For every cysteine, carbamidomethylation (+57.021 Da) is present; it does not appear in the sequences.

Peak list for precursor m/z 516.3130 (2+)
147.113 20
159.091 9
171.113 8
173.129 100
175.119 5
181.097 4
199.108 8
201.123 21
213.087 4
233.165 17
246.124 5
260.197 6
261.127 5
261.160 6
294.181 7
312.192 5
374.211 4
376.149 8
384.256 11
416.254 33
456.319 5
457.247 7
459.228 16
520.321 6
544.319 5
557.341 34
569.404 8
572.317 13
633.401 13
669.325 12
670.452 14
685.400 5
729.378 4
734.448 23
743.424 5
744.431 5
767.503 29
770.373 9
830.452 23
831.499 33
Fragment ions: 147.113 y1, 171.113 internal PT-CO, 173.129 a2, 181.097 internal PT-H2O, 199.108 internal PT, 201.123 b2, 260.197 y2, 261.127 internal LM(+15.99), 294.181 internal IPT-H2O, 312.192 internal IPT, 374.211 internal LM(+15.99)I, 384.256 y7-CH4SO(2+), 416.254 y7(2+), 456.319 y4-CH4SO, 459.228 internal PTLM(+15.99), 520.321 y4, 569.404 y5-CH4SO, 633.401 y5, 670.452 y6-CH4SO, 685.400 internal PTLM(+15.99)II, 734.448 y6, 767.503 y7-CH4SO, 831.499 y7
Top hit: SIPTLM(+15.99)IIK, 0.99
PTMs: oxidation on M6; Molecular formula: C47H86N10O13S; Mass error: +1.7 ppm; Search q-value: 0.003; Precursor neutral mass: 1030.611 Da

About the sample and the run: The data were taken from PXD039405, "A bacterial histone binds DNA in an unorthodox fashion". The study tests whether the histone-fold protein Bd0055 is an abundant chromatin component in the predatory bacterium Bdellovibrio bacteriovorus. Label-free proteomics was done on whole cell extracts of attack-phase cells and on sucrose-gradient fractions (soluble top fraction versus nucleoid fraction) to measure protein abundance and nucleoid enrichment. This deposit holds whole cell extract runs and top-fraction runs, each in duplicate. Experimental condition: organism: Bdellovibrio bacteriovorus; material: cells; extract: whole cell extract; method: Q Exactive, HCD, 120 min gradient. Peptides were generated by digestion with trypsin. Method used for fragmentation: HCD.